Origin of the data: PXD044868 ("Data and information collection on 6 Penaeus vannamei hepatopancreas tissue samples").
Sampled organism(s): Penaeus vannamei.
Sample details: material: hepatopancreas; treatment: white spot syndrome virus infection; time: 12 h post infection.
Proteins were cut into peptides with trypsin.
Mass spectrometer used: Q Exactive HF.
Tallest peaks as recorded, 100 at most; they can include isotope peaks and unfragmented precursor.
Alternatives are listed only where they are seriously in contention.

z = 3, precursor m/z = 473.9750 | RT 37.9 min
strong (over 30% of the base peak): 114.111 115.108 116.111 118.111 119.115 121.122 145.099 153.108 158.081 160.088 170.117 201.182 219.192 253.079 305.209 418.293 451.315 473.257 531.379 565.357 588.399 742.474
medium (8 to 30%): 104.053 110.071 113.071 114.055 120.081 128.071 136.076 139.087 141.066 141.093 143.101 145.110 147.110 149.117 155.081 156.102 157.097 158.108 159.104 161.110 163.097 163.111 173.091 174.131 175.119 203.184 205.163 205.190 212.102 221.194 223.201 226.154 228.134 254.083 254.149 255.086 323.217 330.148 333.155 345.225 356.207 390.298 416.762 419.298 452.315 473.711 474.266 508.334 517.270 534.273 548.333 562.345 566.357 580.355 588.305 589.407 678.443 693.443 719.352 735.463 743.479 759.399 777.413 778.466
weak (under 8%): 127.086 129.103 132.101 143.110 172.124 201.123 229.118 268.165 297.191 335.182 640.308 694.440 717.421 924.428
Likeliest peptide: [iTRAQ8plex]-LLGPGLNK[iTRAQ8plex], 99%
Theoretical neutral mass: 1418.9071 Da
Matched intensity: 41%
Cleavages seen: 7 of 7
Source protein: Ribosomal protein (C7M84_018665, A0A3R7PEP7)
Taxon: Penaeus vannamei
Residues whose order the peaks leave open: none
Ions assigned:
114.111 reporter ion
115.108 reporter ion
116.111 reporter ion
118.111 reporter ion
119.115 reporter ion
121.122 reporter ion
212.102 int GPG
268.165 int LGP
305.209 intact tag
390.298 a1
416.762 y5(2+)
418.293 b1
419.298 b1 13C
451.315 y1
452.315 y1 13C
531.379 b2
548.333 y2-17
565.357 y2
566.357 y2 13C
588.399 b3
589.407 b3 13C
678.443 y3
735.463 y4
742.474 b5
743.479 b5 13C